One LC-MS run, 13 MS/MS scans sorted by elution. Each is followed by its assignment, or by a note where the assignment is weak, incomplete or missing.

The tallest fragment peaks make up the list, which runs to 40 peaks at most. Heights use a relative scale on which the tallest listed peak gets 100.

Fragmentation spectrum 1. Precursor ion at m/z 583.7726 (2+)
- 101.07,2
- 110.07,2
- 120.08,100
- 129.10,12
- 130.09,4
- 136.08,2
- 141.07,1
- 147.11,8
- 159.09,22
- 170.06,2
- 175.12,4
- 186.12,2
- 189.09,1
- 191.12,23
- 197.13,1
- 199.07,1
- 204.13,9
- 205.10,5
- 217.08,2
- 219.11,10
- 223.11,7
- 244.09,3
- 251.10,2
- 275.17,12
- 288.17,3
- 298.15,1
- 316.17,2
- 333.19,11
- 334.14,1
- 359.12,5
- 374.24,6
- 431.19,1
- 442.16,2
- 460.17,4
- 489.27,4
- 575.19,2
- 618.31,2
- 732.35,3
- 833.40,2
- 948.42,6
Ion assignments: 147.11 is y1 +K; 204.13 is y2 +G; 275.17 is y3 +A; 374.24 is y4 +V; 489.27 is y5 +D; 618.31 is y6 +E; 732.35 is y7 +N; 833.40 is y8 +T; 948.42 is y9 +D; 219.11 is b2 +FA; 334.14 is b3 +D; 129.10 is y1-H2O; 130.09 is y1-NH3; 186.12 is y2-H2O; 191.12 is a2; 189.09 is internal-DT-CO; 199.07 is internal-DT-H2O; 217.08 is internal-DT; 244.09 is internal-NE; 359.12 is internal-NED; 460.17 is internal-DTNE; 120.08 is immonium F
Putative peptide: FADTNEDVAGK, 0.99
Bond coverage: 9 of 10
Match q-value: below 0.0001
Stretches of unproven order: F1-A2

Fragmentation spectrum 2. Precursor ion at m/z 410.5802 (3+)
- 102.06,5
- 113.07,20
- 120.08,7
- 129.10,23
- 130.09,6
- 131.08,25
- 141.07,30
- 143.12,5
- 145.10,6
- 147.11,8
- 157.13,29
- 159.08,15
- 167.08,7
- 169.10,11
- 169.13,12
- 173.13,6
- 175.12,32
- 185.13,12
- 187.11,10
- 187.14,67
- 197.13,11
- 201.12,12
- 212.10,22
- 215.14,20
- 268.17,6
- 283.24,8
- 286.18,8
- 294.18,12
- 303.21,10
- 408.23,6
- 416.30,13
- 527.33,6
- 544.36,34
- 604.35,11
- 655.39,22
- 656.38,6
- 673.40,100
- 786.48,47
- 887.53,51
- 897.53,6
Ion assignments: 175.12 is y1 +R; 303.21 is y2 +K; 416.30 is y3 +I; 544.36 is y4 +Q; 673.40 is y5 +E; 786.48 is y6 +I; 887.53 is y7 +T; 159.08 is b2 +GT; 286.18 is y2-NH3; 527.33 is y4-NH3; 655.39 is y5-H2O; 141.07 is b2-H2O; 212.10 is b3-H2O; 131.08 is a2; 157.13 is internal-AL-CO; 185.13 is internal-AL; 187.14 is internal-LT-CO; 197.13 is internal-LT-H2O; 215.14 is internal-LT; 102.06 is immonium E
Putative peptide: GTALTIEQIKR, 0.99
Bond coverage: 8 of 10
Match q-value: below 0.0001
Stretches of unproven order: G1-T2, A3-L4

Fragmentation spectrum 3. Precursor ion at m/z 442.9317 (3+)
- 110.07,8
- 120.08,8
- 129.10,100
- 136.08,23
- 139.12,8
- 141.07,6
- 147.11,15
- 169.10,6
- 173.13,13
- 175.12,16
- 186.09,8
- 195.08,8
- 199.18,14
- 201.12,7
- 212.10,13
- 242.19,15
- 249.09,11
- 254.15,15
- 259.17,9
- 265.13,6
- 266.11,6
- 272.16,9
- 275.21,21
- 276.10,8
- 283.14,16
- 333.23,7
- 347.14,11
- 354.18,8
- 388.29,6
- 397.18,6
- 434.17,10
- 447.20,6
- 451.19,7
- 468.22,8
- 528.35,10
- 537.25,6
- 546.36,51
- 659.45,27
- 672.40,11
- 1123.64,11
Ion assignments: 147.11 is y1 +K; 275.21 is y2 +K; 388.29 is y3 +L; 546.36 is y5 +GT; 659.45 is y6 +L; 212.10 is b2 +NP; 283.14 is b3 +A; 397.18 is b4 +N; 468.22 is b5 +A; 129.10 is y1-H2O; 528.35 is y5-H2O; 195.08 is b2-NH3; 265.13 is b3-H2O; 266.11 is b3-NH3; 451.19 is b5-NH3; 537.25 is b6-H2O; 254.15 is internal-ASL-H2O; 272.16 is internal-ASL; 354.18 is internal-PANA
Putative peptide: NPANASLLGTLKK, 0.99
Bond coverage: 9 of 12
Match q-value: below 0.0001
Stretches of unproven order: N1-P2, S6-L7, G9-T10

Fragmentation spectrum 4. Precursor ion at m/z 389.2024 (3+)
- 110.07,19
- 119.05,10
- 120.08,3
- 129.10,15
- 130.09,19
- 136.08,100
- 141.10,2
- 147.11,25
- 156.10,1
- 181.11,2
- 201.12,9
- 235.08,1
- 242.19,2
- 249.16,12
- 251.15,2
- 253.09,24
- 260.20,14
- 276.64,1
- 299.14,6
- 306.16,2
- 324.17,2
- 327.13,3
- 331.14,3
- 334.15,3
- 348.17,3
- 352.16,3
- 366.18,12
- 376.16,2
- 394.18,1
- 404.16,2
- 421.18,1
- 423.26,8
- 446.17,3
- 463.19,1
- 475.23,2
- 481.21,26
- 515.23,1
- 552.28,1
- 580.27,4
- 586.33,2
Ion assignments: 147.11 is y1 +K; 260.20 is y2 +L; 423.26 is y3 +Y; 586.33 is y4 +Y; 366.18 is b3 +DIH; 481.21 is b4 +D; 580.27 is b5 +V; 129.10 is y1-H2O; 130.09 is y1-NH3; 242.19 is y2-H2O; 348.17 is b3-H2O; 463.19 is b4-H2O; 201.12 is a2; 552.28 is a5; 251.15 is internal-IH; 253.09 is internal-HD; 299.14 is internal-YY-CO; 327.13 is internal-YY; 352.16 is internal-HDV; 515.23 is internal-HDVY; 110.07 is immonium H; 136.08 is immonium Y
Putative peptide: DIHDVYYLK, 0.70 or DIHDVYYIK, 0.25
I/L variants: identical fragment masses.

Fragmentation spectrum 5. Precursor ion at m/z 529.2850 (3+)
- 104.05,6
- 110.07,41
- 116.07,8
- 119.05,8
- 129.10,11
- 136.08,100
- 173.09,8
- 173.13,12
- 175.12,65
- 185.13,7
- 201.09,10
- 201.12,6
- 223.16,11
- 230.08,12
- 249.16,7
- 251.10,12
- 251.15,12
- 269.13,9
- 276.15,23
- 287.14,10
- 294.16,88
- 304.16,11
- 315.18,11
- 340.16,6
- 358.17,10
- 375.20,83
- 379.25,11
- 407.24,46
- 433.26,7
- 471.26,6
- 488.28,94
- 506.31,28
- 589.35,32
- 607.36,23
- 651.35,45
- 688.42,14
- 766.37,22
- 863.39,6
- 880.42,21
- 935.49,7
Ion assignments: 175.12 is y1 +R; 304.16 is y2 +E; 375.20 is y3 +A; 488.28 is y4 +L; 651.35 is y5 +Y; 766.37 is y6 +D; 880.42 is y7 +N; 294.16 is b3 +GVH; 407.24 is b4 +I; 506.31 is b5 +V; 607.36 is b6 +T; 935.49 is b9 +VND; 287.14 is y2-NH3; 358.17 is y3-NH3; 471.26 is y4-NH3; 863.39 is y7-NH3; 276.15 is b3-H2O; 589.35 is b6-H2O; 688.42 is b7-H2O; 129.10 is a2; 379.25 is a4; 173.09 is internal-AE-CO; 173.13 is internal-VT-CO; 185.13 is internal-LA; 201.09 is internal-AE; 201.12 is internal-VT; 223.16 is internal-HI-CO; 230.08 is internal-ND; 251.15 is internal-HI; 110.07 is immonium H; 136.08 is immonium Y
Putative peptide: GVHIVTVNDYLAER, 0.99
Bond coverage: 11 of 13
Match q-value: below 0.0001
Stretches of unproven order: G1-H3

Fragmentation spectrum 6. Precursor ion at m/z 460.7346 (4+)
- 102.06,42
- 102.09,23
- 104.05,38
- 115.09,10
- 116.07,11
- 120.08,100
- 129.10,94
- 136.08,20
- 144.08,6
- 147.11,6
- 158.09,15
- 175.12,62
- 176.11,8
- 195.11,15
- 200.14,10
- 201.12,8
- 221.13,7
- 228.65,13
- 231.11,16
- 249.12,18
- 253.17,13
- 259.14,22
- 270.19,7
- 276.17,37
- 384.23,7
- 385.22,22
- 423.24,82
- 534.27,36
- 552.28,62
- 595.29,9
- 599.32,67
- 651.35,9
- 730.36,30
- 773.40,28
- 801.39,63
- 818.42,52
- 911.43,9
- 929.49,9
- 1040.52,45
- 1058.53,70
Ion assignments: 175.12 is y1 +R; 276.17 is y2 +T; 423.24 is y3 +F; 552.28 is y4 +E; 651.35 is y5 +V; 911.43 is y7 +EM; 270.19 is b2 +IR; 385.22 is b3 +D; 599.32 is b5 +VD; 730.36 is b6 +M; 801.39 is b7 +A; 929.49 is b8 +K; 1058.53 is b9 +E; 595.29 is b10^2+ +M; 158.09 is y1-NH3; 259.14 is y2-NH3; 534.27 is y4-H2O; 253.17 is b2-NH3; 1040.52 is b9-H2O; 773.40 is a7; 200.14 is internal-AK; 221.13 is internal-FT-CO; 231.11 is internal-FT-H2O; 249.12 is internal-FT; 102.06 is immonium E; 104.05 is immonium M; 120.08 is immonium F
Putative peptide: IRDVDMAKEMVEFTR, 0.99
Bond coverage: 12 of 14
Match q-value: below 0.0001
Stretches of unproven order: I1-R2, V4-D5

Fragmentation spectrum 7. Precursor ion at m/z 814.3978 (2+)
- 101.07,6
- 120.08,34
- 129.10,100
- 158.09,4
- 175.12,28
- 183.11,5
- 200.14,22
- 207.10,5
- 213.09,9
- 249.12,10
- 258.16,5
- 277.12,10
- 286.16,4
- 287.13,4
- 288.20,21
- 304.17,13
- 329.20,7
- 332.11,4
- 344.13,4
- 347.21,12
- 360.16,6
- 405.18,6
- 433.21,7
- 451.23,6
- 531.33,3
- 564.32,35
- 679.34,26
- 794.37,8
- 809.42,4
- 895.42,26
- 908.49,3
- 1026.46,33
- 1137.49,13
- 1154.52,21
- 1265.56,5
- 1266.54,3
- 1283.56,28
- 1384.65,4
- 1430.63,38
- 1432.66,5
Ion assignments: 175.12 is y1 +R; 288.20 is y2 +L; 531.33 is y4 +KD; 809.42 is y6 +YD; 908.49 is y7 +V; 360.16 is b3 +FPD; 158.09 is y1-NH3; 101.07 is immonium Q; 120.08 is immonium F
Putative peptide: FPDMTQVYDKDLR, 0.99
Bond coverage: 6 of 12
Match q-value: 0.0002
Stretches of unproven order: F1-D3, M4-Q6, Y8-D9, K10-D11

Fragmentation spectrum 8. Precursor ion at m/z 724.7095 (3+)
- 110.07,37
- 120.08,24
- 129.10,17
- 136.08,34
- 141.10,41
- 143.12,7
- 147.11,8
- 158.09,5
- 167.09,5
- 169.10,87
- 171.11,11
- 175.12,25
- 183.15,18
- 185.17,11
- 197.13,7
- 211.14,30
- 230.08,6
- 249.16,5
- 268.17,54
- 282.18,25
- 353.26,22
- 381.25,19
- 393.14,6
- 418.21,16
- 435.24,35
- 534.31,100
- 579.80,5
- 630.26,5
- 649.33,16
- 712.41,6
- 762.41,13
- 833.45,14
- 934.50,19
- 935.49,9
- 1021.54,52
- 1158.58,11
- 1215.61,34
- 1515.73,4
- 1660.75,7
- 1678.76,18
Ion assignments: 175.12 is y1 +R; 435.24 is y3 +PY; 534.31 is y4 +V; 649.33 is y5 +D; 762.41 is y6 +I; 833.45 is y7 +A; 934.50 is y8 +T; 1021.54 is y9 +S; 1158.58 is y10 +H; 579.80 is y10^2+; 1215.61 is y11 +G; 1515.73 is y14 +DNA; 211.14 is b2 +LP; 282.18 is b3 +A; 381.25 is b4 +V; 158.09 is y1-NH3; 418.21 is y3-NH3; 183.15 is a2; 353.26 is a4; 141.10 is internal-PA-CO; 143.12 is internal-AV-CO; 169.10 is internal-PA; 171.11 is internal-AV; 197.13 is internal-VP; 230.08 is internal-DN; 268.17 is internal-PAV; 393.14 is internal-YDN; 110.07 is immonium H; 136.08 is immonium Y
Putative peptide: LPAVIYDNAGHSTAIDVPYR, 0.99
Bond coverage: 14 of 19
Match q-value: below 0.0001
Stretches of unproven order: L1-P2, I5-Y6, D7-A9, P18-Y19

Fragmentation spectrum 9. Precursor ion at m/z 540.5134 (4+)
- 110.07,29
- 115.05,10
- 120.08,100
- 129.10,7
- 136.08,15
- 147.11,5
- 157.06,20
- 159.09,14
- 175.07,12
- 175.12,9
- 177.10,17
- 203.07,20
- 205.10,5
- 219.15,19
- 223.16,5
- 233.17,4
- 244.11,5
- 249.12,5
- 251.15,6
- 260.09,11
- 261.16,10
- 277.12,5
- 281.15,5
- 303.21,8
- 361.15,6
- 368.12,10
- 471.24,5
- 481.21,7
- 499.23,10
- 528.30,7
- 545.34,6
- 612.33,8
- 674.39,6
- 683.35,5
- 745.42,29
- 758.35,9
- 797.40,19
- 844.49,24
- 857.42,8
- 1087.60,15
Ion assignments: 147.11 is y1 +K; 528.30 is y4 +HLM; 758.35 is y6 +DD; 857.42 is y7 +V; 203.07 is b2 +SD; 260.09 is b3 +G; 129.10 is y1-H2O; 175.07 is a2; 177.10 is internal-GF-CO; 205.10 is internal-GF; 223.16 is internal-HL-CO; 251.15 is internal-HL; 368.12 is internal-DDH; 481.21 is internal-DDHL; 499.23 is internal-PTYH; 683.35 is internal-PTYHLA; 110.07 is immonium H; 120.08 is immonium F; 136.08 is immonium Y
Putative peptide: SDGFPTYHLANVVDDHLMK, 0.90
Bond coverage: 6 of 18
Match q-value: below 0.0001
Stretches of unproven order: S1-D2, F4-V12, H16-M18
Further peaks fit a co-eluting peptide: VFESAGWVAELEKR (3+), giving 175.12 is y1; 303.21 is y2; 545.34 is y4; 674.39 is y5; 745.42 is y6; 844.49 is y7; 1087.60 is y9

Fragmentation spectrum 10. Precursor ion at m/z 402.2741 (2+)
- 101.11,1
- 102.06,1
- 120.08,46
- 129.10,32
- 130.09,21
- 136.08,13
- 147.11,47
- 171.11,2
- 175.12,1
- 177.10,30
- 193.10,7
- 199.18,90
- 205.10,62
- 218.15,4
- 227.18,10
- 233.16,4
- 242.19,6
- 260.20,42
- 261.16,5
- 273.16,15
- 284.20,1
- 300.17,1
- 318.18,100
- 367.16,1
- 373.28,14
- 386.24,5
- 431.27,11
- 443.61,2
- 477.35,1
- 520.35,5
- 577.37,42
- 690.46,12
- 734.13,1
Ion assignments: 147.11 is y1 +K; 260.20 is y2 +L; 373.28 is y3 +L; 520.35 is y4 +F; 577.37 is y5 +G; 690.46 is y6 +I; 227.18 is b2 +LI; 284.20 is b3 +G; 431.27 is b4 +F; 129.10 is y1-H2O; 130.09 is y1-NH3; 242.19 is y2-H2O; 199.18 is a2; 171.11 is internal-IG; 177.10 is internal-GF-CO; 205.10 is internal-GF; 233.16 is internal-FL-CO; 261.16 is internal-FL; 318.18 is internal-IGF; 101.11 is immonium K; 120.08 is immonium F
Putative peptide: LIGFLLK, 0.99
Bond coverage: 6 of 6
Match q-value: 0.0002
Stretches of unproven order: none

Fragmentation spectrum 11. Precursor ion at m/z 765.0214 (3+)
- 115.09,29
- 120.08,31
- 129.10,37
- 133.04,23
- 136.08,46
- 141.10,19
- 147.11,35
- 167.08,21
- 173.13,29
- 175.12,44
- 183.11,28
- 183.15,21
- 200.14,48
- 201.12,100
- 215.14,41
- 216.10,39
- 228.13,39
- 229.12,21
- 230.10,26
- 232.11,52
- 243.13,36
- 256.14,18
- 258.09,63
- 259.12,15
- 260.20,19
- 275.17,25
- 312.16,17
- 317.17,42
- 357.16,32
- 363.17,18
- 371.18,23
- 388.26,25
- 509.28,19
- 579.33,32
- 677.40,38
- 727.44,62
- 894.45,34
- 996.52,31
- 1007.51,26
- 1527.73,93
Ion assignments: 147.11 is y1 +K; 275.17 is y3 +GA; 388.26 is y4 +I; 894.45 is y9; 129.10 is y1-H2O; 200.14 is y2-H2O; 201.12 is y2-NH3; 133.04 is a1; 232.11 is a2; 357.16 is internal-PC(cam)V
Putative peptide: C(cam)VGSEGGPWPC(cam)VINSSSMIGAK, 0.60 or something unlisted, 0.40

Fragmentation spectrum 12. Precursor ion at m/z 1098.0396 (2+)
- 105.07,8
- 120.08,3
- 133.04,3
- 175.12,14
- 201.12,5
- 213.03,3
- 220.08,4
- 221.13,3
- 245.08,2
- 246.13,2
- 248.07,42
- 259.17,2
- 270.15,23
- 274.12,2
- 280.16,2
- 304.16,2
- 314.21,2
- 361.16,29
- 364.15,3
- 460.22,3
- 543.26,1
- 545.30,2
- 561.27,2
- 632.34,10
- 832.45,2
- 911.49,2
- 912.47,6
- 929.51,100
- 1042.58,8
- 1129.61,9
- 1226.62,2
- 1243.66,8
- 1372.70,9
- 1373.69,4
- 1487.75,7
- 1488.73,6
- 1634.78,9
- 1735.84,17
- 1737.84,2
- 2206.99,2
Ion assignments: 175.12 is y1 +R; 304.16 is y2 +E; 545.30 is y4 +QL; 632.34 is y5 +S; 832.45 is y7 +SI; 929.51 is y8 +P; 1042.58 is y9 +I; 1129.61 is y10 +S; 1243.66 is y11 +N; 1372.70 is y12 +E; 1487.75 is y13 +D; 1634.78 is y14 +F; 1735.84 is y15 +T; 248.07 is b2 +SC(cam); 361.16 is b3 +L; 460.22 is b4 +V; 561.27 is b5 +T; 911.49 is y8-H2O; 912.47 is y8-NH3; 1226.62 is y11-NH3; 543.26 is b5-H2O; 220.08 is a2; 201.12 is internal-VT; 245.08 is internal-DE; 246.13 is internal-C(cam)L-CO; 274.12 is internal-C(cam)L; 314.21 is internal-LVT; 364.15 is internal-TFD; 120.08 is immonium F; 133.04 is immonium C(cam)
Putative peptide: SC(cam)LVTFDENSIPSISQLER, 0.99
Bond coverage: 15 of 18
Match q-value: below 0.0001
Stretches of unproven order: S1-C2, S13-I14, Q16-L17

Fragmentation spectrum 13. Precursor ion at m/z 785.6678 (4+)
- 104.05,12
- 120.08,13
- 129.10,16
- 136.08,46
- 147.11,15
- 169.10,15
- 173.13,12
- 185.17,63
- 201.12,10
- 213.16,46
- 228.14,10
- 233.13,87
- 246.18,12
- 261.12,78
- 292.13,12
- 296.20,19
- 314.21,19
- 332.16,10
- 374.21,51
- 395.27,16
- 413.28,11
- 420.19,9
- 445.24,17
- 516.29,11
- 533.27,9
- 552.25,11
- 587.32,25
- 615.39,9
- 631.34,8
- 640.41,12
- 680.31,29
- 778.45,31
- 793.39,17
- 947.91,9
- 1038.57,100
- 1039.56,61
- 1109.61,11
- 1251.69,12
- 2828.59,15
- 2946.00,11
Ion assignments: 147.11 is y1 +K; 246.18 is y2 +V; 615.39 is y5 +QQL; 778.45 is y6 +Y; 1038.57 is y8 +PY; 1109.61 is y9 +A; 1251.69 is y11 +AA; 213.16 is b2 +IV; 314.21 is b3 +T; 413.28 is b4 +V; 640.41 is b6 +IN; 129.10 is y1-H2O; 296.20 is b3-H2O; 395.27 is b4-H2O; 185.17 is a2; 169.10 is internal-AP; 173.13 is internal-VT-CO; 201.12 is internal-VT; 228.14 is internal-IN; 233.13 is internal-PY-CO; 261.12 is internal-PY; 292.13 is internal-YQ; 332.16 is internal-APY; 374.21 is internal-PYL; 420.19 is internal-YQQ; 445.24 is internal-APYL; 516.29 is internal-PYLAA; 533.27 is internal-YQQL; 552.25 is internal-PYYQ; 680.31 is internal-PYYQQ; 793.39 is internal-PYYQQL; 104.05 is immonium M; 136.08 is immonium Y
Putative peptide: IVTVINLADSAESMAPYLAAAPYYQQLVK, 0.90
Bond coverage: 11 of 28
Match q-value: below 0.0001
Stretches of unproven order: I1-V2, I5-N6, L7-L18, P22-Y23, Q25-L27

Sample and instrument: The sample: material: cell pellet. The protease here was trypsin. Which instrument? Q Exactive.